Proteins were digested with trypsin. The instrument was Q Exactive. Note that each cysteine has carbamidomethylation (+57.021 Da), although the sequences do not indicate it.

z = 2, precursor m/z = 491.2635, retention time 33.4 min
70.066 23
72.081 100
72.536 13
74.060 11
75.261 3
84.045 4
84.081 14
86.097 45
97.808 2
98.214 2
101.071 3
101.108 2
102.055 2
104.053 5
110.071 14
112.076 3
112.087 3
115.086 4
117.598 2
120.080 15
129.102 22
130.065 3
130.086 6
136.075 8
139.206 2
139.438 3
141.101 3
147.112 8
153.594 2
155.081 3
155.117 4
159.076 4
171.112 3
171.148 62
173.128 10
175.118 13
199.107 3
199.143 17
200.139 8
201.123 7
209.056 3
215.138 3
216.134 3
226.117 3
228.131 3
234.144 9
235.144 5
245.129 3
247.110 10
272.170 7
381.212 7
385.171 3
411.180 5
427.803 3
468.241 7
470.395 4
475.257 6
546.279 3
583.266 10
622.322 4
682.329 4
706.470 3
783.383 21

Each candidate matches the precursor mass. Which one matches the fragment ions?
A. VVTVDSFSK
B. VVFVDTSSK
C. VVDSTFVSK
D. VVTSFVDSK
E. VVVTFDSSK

(A)
Matching b and y ions: 8 for A, 4 for B, 4 for C, 5 for D and 5 for E.

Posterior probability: 99%
Peak annotations:
  147.112 y1 +K
  234.144 y2 +S
  381.212 y3 +F
  468.241 y4 +S
  583.266 y5 +D
  682.329 y6 +V
  783.383 y7 +T
  199.143 b2 +VV
  129.102 y1-H2O
  130.086 y1-NH3
  216.134 y2-H2O
  171.148 a2
  173.128 int(VT-CO)
  201.123 int(VT)
  72.081 imm. V
  74.060 imm. T
  84.081 imm. K-NH3
  101.108 imm. K
  120.080 imm. F